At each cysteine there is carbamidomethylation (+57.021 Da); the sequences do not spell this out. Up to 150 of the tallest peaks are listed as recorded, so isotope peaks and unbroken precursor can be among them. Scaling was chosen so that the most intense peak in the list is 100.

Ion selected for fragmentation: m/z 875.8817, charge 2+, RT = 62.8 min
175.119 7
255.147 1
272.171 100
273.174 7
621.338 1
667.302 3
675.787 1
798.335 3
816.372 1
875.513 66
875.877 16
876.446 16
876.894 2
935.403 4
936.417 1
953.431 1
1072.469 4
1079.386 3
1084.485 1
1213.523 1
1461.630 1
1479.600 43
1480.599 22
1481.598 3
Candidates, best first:
* SAIEHEMHHYEDPR (98%)
Mods: none
Precursor mass error: -2.3 ppm
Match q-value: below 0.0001
Source protein: NADH-quinone oxidoreductase subunit E (nuoE, Q88FH4)
Species: Pseudomonas putida
Precursor neutral mass: 1749.749 Da
Stretches of unproven order: S1-E4, Y10-D12
Peak annotations: y1 = 175.119, y2 = 272.171, y6 = 816.372, y7 = 953.431, y9 = 1213.523, y10(2+) = 675.787, b6 = 667.302, b7 = 798.335, b8 = 935.403, b9 = 1072.469, b12 = 1479.600, y2-NH3 = 255.147, y2+i = 273.174, b12+i = 1480.599, b12+2i = 1481.598

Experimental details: Species: Pseudomonas putida KT2440. Recorded for this sample: strain: PaW85 (KT2440 isogenic); material: whole cells; genotype: wild type; medium: M9 glucose + casamino acids; time: mid-log phase. The protein sample was treated with trypsin for digestion. The experiment used LTQ Orbitrap XL as its mass spectrometer.